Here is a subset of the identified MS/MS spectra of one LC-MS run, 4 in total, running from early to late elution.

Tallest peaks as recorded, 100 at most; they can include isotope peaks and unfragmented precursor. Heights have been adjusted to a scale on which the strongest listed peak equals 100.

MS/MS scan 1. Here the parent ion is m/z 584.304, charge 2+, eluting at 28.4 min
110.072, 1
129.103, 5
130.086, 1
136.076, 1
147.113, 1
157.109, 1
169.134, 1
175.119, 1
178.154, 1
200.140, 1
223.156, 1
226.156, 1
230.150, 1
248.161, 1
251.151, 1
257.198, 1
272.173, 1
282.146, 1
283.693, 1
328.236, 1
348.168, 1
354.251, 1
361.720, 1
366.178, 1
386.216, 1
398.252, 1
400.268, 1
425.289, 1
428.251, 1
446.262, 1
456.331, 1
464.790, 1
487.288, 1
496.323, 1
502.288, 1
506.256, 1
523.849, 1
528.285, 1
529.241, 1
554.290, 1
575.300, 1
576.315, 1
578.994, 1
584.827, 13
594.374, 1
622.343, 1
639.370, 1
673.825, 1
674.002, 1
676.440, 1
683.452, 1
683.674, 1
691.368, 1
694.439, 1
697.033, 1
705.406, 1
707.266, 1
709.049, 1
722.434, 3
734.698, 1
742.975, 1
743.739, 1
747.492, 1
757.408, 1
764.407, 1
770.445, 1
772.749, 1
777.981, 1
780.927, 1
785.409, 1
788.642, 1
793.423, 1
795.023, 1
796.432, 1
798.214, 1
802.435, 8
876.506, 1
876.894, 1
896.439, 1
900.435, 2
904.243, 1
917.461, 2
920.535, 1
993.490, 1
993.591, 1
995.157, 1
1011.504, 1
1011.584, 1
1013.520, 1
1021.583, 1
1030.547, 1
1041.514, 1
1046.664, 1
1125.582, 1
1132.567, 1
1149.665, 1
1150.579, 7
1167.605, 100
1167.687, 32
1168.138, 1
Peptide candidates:
1. HLDYPRNPR, probability 0.90
Annotation:
ion	m/z
y1 +R	175.12
y2 +P	272.17
y3 +N	386.22
y5 +PR	639.37
y6 +Y	802.44
y7 +D	917.46
y8 +L	1030.55
b2 +HL	251.15
b3 +D	366.18
b4 +Y	529.24
b7 +PRN	896.44
b8 +P	993.49
y1-H2O	157.11
y5-NH3	622.34
y6-NH3	785.41
y7-NH3	900.44
y8-NH3	1013.52
b3-H2O	348.17
a2	223.16
p-H2O++	575.30
p	1167.61
immonium H	110.07
immonium Y	136.08

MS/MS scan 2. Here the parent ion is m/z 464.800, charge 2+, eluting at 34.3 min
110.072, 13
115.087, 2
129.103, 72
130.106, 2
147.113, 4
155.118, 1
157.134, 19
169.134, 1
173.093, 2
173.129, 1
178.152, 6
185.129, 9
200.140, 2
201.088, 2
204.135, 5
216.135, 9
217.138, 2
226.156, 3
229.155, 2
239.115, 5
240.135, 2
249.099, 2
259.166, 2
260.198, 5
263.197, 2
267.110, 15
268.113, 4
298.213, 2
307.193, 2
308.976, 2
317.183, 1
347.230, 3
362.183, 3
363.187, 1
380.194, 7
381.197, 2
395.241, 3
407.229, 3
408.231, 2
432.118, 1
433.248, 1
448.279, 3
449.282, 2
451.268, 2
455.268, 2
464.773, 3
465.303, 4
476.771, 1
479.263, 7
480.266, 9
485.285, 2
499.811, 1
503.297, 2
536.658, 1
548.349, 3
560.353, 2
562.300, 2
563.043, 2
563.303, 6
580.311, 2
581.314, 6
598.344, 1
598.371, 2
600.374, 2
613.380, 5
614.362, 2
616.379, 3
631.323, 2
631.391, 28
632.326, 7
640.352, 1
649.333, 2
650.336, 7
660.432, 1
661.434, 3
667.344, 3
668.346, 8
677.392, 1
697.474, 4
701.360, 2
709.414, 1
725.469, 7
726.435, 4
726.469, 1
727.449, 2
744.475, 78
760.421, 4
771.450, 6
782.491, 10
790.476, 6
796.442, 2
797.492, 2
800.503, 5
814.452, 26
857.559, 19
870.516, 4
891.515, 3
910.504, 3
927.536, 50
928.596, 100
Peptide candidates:
1. ALIARSLGK, probability 0.90
2. ALLQSRLK, probability 0.10
More than one peptide fits the precursor and some of the fragments.
Annotation (first sequence):
ion	m/z
y1 +K	147.11
y2 +G	204.14
y5 +RSL	560.35
y6 +A	631.39
y7 +I	744.48
y8 +L	857.56
b2 +AL	185.13
b3 +I	298.21
b7	725.47
b8 +G	782.49
y1-H2O	129.10
y6-H2O	613.38
y6-NH3	614.36
y6-H2O++	307.19
y7-NH3	727.45
a2	157.13
a7	697.47
p	928.60
y1-H2O isotope	130.11
b7 isotope	726.47
Looks chimeric with: HELVTSKI, charge 2, m/z 463.77; its peaks: y2 260.20, b2 267.11, y3 347.23, b3 380.19, y4 448.28, b4 479.26, b5 580.31, y6 660.43, b6 667.34

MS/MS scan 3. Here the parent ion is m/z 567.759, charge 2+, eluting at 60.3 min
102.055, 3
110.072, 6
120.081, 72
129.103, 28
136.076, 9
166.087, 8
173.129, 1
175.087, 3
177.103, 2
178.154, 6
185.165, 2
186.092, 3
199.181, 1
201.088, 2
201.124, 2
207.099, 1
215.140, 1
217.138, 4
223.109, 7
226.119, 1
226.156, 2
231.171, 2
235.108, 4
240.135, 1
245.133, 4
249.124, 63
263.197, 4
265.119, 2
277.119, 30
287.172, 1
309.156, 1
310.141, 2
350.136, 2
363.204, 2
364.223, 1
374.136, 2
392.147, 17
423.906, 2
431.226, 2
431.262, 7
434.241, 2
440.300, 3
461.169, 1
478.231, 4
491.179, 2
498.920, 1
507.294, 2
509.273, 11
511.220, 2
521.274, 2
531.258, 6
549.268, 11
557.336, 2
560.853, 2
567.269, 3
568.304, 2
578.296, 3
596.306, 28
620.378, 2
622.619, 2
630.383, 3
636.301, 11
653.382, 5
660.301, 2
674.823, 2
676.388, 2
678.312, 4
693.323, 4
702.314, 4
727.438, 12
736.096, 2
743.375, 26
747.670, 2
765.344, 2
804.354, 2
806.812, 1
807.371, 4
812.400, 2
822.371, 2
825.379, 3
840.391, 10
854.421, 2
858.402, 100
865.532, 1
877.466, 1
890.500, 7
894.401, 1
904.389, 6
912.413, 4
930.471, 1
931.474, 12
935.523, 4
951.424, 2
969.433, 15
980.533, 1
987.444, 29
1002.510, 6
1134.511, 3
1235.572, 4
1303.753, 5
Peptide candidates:
1. FEDFSKASGF, probability 0.99
Annotation:
ion	m/z
y1 +F	166.09
y2 +G	223.11
y3 +S	310.14
y5 +KA	509.27
y6 +S	596.31
y7 +F	743.38
y8 +D	858.40
y9 +E	987.44
b2 +FE	277.12
b3 +D	392.15
b7	825.38
b8 +S	912.41
b9 +G	969.43
y6-H2O	578.30
y8-H2O	840.39
b3-H2O	374.14
b7-H2O	807.37
b8-H2O	894.40
b9-H2O	951.42
a2	249.12
p	1134.51
internal FS	235.11
internal SKA	287.17
internal DFS	350.14
internal FSK	363.20
internal FSKA	434.24
internal DFSK	478.23
immonium E	102.06
immonium F	120.08

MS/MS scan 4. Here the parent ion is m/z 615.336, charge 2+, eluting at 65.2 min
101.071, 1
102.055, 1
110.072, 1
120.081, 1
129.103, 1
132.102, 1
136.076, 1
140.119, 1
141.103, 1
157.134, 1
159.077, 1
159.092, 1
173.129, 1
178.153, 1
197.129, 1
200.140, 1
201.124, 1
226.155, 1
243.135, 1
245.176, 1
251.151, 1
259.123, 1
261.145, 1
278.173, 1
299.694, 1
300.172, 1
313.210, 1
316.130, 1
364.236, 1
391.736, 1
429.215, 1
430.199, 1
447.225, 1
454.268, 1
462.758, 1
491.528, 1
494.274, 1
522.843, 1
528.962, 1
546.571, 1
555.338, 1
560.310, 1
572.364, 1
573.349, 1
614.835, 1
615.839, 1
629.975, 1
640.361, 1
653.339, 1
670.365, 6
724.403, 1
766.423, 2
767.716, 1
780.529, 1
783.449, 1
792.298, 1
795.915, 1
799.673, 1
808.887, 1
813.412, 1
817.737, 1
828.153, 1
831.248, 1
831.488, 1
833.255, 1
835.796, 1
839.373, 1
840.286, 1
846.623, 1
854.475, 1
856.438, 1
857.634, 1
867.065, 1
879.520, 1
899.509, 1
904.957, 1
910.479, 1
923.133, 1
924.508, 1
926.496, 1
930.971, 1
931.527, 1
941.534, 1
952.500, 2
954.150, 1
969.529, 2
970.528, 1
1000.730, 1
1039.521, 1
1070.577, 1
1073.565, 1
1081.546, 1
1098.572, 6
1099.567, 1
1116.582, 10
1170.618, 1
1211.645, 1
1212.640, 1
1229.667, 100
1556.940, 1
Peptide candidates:
1. RRIEDLWEL, probability 0.90
Annotation:
ion	m/z
y1 +L	132.10
y2 +E	261.15
y3 +W	447.23
y4 +L	560.31
y8	1073.57
b2 +RR	313.21
b4 +IE	555.34
b4++	278.17
b5 +D	670.37
b6 +L	783.45
b7 +W	969.53
b8 +E	1098.57
y2-H2O	243.14
y3-H2O	429.22
b5-NH3	653.34
b6-NH3	766.42
b7-NH3	952.50
b8-NH3	1081.55
a7	941.53
a8	1070.58
p	1229.67
immonium E	102.06
immonium W	159.09
b7 isotope	970.53
b8 isotope	1099.57

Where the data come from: Source species: Homo sapiens. The sample: strain: ECN90 beta-cell line; material: pancreatic beta cells; treatment: interferon-alpha; fraction: even HPLC fractions pool. The experiment did not involve protease digestion of the sample. What were the spectra measured on? Q Exactive HF.